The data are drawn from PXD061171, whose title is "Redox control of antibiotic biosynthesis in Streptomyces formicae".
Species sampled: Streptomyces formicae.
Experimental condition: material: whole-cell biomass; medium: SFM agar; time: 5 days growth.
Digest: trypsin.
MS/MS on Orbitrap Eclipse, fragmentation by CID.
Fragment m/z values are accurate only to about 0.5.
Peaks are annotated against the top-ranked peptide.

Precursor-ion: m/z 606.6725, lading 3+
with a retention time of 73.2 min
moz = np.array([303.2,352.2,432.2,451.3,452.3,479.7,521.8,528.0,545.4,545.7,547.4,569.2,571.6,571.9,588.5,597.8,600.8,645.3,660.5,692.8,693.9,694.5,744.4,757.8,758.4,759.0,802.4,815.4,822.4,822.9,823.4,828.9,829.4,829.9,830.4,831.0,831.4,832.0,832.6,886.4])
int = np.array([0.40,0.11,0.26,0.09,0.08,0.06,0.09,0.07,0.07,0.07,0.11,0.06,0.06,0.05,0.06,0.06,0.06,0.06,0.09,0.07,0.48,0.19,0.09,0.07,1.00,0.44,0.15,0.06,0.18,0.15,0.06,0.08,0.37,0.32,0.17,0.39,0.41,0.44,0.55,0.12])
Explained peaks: 303.2: y2+ | 432.2: y3+ | 352.2: y5++ | 832.6: y6+ | 692.8: y12++ | 660.5: b3+ | 802.4: b5+ | 693.9: b10++ | 758.4: b11++ | 822.4: b12++ | 815.4: y6-NH3+ | 886.4: y7-NH3+ | 547.4: y4+ or b2+ | 600.8: p-H2O+++
Proposed peptides:
  [TMTpro]-ELIAAIAERDEQR (confidence 99%)
Modified residues: a TMTpro tag on the N-terminus; Chemical formula: C71[13C]7H133N21[15N]2O26; Calculated mass: 1816.9968 Da; Matched intensity: 47%; Protein: Putative regulator PutR for proline utilization, GntR family (KY5_6923, A0A291QJQ0); Residues: 191-203; Organism: Streptomyces formicae; Residues whose order the peaks leave open: I6-A7, R9-D10